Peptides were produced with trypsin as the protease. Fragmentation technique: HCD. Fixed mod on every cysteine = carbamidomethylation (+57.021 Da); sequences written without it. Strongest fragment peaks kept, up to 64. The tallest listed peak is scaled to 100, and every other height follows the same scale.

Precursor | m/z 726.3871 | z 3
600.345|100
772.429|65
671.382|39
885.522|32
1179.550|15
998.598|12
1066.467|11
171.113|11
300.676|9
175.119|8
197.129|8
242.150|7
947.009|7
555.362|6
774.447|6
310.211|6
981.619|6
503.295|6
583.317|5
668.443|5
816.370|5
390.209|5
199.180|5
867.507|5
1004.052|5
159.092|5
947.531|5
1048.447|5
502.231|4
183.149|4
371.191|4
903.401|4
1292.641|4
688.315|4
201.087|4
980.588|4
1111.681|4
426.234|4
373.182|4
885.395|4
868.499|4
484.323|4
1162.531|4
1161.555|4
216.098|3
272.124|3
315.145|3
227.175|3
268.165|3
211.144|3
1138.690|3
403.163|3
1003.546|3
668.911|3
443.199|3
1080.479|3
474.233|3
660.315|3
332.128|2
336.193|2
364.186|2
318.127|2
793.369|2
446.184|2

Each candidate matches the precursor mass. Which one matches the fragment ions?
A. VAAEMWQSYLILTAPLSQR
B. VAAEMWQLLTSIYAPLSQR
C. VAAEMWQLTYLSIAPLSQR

Selected: A, VAAEMWQSYLILTAPLSQR.

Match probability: 99%
Ion assignments: 175.119: y(1) | 390.209: y(3) | 503.295: y(4) | 600.345: y(5) | 300.676: y(5)^2 | 671.382: y(6) | 336.193: y(6)^2 | 772.429: y(7) | 885.522: y(8) | 998.598: y(9) | 1111.681: y(10) | 171.113: b(2) | 242.150: b(3) | 371.191: b(4) | 502.231: b(5) | 688.315: b(6) | 816.370: b(7) | 903.401: b(8) | 1066.467: b(9) | 1179.550: b(10) | 1292.641: b(11) | 373.182: y(3)-NH3 | 583.317: y(5)-NH3 | 867.507: y(8)-H2O | 980.588: y(9)-H2O | 885.395: b(8)-H2O | 1048.447: b(9)-H2O | 1162.531: b(10)-NH3 | 660.315: a(6) | 183.149: PL-CO internal | 199.180: LI-CO internal | 201.087: AE internal | 211.144: PL internal | 216.098: QS internal | 227.175: LI internal | 272.124: AAE internal | 315.145: WQ internal | 318.127: MW internal | 332.128: AEM internal | 364.186: SYL internal | 403.163: AAEM internal | 426.234: PLSQ internal | 446.184: MWQ internal | 159.092: imm W